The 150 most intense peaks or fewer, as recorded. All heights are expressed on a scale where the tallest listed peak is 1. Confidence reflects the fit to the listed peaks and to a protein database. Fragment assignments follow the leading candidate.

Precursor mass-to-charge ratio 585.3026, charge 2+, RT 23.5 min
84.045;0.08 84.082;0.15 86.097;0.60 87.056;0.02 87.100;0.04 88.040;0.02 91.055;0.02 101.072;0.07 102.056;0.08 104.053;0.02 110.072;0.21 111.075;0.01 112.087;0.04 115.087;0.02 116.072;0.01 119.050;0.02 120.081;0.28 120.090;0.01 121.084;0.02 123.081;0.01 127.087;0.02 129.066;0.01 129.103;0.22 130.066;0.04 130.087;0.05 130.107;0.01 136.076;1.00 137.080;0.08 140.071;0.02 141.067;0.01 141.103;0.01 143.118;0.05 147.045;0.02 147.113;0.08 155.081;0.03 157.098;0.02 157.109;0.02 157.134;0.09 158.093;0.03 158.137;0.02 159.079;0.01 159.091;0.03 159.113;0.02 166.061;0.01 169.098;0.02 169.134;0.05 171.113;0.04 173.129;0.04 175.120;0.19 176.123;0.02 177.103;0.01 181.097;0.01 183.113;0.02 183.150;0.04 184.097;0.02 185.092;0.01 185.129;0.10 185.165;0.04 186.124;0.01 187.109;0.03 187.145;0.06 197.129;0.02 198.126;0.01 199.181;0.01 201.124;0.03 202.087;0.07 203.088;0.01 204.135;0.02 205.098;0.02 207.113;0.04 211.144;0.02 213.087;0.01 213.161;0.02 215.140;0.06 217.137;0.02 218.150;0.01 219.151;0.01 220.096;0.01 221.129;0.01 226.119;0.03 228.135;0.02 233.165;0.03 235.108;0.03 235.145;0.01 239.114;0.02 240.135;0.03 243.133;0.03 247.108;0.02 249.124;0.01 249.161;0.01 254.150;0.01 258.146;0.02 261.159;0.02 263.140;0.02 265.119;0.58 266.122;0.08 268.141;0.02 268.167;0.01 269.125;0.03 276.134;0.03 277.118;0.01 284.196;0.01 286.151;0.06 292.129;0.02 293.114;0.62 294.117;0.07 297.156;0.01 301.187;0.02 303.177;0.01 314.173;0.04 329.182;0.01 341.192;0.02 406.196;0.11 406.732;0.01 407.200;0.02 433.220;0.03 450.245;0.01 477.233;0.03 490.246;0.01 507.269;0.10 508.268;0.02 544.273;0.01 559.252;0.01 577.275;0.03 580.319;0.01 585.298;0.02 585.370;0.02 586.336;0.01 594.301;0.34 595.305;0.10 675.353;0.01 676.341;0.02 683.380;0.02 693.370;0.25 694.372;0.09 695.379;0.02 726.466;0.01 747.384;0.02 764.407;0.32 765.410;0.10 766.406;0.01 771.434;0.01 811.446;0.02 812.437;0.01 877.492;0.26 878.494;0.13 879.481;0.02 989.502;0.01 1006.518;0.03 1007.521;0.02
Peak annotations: y1 +R = 175.120 | y2 +Q = 303.177 | y3 +F = 450.245 | y4 +G = 507.269 | y5 +S = 594.301 | y6 +V = 693.370 | y7 +A = 764.407 | y8 +L = 877.492 | b2 +YE = 293.114 | b3 +L = 406.196 | b4 +A = 477.233 | y1-H2O = 157.109 | y1-NH3 = 158.093 | y2-NH3 = 286.151 | y3-NH3 = 433.220 | y4-NH3 = 490.246 | y5-NH3 = 577.275 | y6-H2O = 675.353 | y6-NH3 = 676.341 | y7-NH3 = 747.384 | y9-NH3 = 989.502 | a2 = 265.119 | int(AV-CO) = 143.118 | int(LA-CO) = 157.134 | int(VS-CO) = 159.113 | int(VS-H2O) = 169.098 | int(AV) = 171.113 | int(GF-CO) = 177.103 | int(LA) = 185.129 | int(VS) = 187.109 | int(GF) = 205.098 | int(EL-CO) = 215.140 | int(AVS-H2O) = 240.135 | int(EL) = 243.133 | int(AVS) = 258.146 | int(FQ) = 276.134 | int(LAV) = 284.196 | int(SGF) = 292.129 | int(ELA) = 314.173 | imm. E-H2O = 84.045 | imm. L/I = 86.097 | imm. Q = 101.072 | imm. E = 102.056 | imm. R-NH3 = 112.087 | imm. F = 120.081 | imm. Y = 136.076 | imm. L/I M+1 = 87.100 | imm. F M+1 = 121.084 | imm. Y M+1 = 137.080 | int(LA-CO) M+1 = 158.137 | y1 M+1 = 176.123 | a2 M+1 = 266.122 | b2 M+1 = 294.117 | b3 M+1 = 407.200 | y4 M+1 = 508.268 | y5 M+1 = 595.305 | y6 M+1 = 694.372 | y6 M+2 = 695.379 | y7 M+1 = 765.410 | y8 M+1 = 878.494
Proposed sequence: YELAVSGFQR
How sure: 99%
Molecular formula: C53H80N14O16
Explained intensity: 73%
Species: Nitrospira moscoviensis

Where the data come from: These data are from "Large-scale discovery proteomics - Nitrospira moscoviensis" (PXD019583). The sample comes from Nitrospira moscoviensis. Sample details: strain: M-1; genome: NZ_CP011801.1; material: cells; medium: NOB mineral salts medium with nitrite; setting: membrane bioreactor, steady state; extract: membrane protein fraction (DDM solubilised). The digest was prepared with trypsin. Source instrument: Q Exactive.